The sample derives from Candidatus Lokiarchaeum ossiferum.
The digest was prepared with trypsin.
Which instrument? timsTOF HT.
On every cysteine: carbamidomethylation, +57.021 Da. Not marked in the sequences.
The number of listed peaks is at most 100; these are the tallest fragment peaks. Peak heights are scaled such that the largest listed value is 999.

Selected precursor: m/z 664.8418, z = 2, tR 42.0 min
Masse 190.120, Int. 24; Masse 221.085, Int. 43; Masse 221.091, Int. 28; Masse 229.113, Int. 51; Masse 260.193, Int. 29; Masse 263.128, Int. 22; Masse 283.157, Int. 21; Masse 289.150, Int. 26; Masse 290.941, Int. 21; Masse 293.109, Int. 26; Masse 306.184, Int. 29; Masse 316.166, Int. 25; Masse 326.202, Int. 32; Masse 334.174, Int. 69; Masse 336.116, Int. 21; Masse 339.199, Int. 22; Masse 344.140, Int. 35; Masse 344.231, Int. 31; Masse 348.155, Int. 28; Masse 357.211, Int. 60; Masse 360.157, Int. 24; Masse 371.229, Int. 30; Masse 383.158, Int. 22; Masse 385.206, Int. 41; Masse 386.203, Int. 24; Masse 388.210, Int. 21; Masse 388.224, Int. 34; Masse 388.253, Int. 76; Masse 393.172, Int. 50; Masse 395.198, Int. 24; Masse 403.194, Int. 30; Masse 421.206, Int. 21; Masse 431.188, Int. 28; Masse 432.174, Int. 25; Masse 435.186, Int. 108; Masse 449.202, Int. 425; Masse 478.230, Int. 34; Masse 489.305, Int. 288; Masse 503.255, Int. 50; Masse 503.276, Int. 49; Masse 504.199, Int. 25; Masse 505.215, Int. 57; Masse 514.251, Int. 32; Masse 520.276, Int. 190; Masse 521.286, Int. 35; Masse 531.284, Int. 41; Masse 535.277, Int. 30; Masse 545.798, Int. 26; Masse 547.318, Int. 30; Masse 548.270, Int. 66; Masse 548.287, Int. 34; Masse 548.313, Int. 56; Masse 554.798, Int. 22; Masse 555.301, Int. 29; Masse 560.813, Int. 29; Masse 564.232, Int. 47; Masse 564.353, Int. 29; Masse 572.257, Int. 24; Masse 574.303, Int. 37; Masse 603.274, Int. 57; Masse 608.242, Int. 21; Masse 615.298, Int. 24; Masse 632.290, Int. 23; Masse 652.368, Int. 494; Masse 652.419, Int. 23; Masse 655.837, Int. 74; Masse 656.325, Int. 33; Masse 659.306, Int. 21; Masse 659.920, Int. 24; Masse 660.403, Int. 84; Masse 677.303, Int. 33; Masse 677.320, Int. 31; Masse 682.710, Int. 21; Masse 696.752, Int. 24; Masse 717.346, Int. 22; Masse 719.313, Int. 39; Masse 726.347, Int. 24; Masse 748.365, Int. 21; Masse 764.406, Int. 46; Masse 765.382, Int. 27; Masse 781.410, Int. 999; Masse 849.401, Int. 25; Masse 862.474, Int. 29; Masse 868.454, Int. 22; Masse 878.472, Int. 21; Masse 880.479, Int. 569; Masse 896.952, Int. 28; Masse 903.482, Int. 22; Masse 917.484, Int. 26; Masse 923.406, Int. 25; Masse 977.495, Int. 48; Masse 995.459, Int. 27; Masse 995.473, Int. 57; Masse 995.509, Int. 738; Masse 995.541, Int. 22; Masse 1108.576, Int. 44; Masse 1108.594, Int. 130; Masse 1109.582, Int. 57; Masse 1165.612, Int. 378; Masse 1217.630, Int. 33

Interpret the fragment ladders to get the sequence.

The 2+ precursor ion, m/z 664.8418, has neutral mass 1327.669 Da.

y ladder, read from the C-terminal end, beginning with water plus a proton (19.018):
y2 260.193: +241.175 = a mass that would fit K + L/I
y3 388.253: +128.060 = Q
y4 489.305: +101.052 = T
y5 652.368: +163.063 = Y
y6 781.410: +129.042 = E
y7 880.479: +99.069 = V
y8 995.509: +115.030 = D
y9 1108.594: +113.085 = L/I
y10 1165.612: +57.018 = G
MH+ - last y ion: 163.06 = Y

Series: b; read from: N-terminus; start: a proton (1.007):
b2 221.091: +220.084 = a mass that would fit G + Y
b3 334.174: +113.083 = L/I
b4 449.202: +115.028 = D
b5 548.270: +99.068 = V
b6 677.320: +129.050 = E

That gives YGLDVEYTQ{241.175}; these steps do not settle the rest. L is written for L/I.

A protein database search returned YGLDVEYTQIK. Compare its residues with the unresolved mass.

241.175 Da is IK, whose residues add up to 241.179.
Whole peptide: calculated 1327.666 Da, measured 1327.669.

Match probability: 99%
Annotation: 260.193: y(2), 388.253: y(3), 489.305: y(4), 652.368: y(5), 781.410: y(6), 880.479: y(7), 995.509: y(8), 1108.594: y(9), 554.798: y(9)++, 1165.612: y(10), 221.091: b(2), 334.174: b(3), 449.202: b(4), 548.270: b(5), 677.320: b(6), 371.229: y(3)-NH3, 862.474: y(7)-H2O, 977.495: y(8)-H2O, 545.798: y(9)-H2O++, 574.303: y(10)-H2O++, 316.166: b(3)-H2O, 431.188: b(4)-H2O, 659.306: b(6)-H2O, 923.406: b(8)-H2O, 306.184: a(3), 421.206: a(4), 520.276: a(5), 655.837: precursor-H2O++, 656.325: precursor-NH3++, 385.206: int(GLDV), 555.301: y(9)++ isotope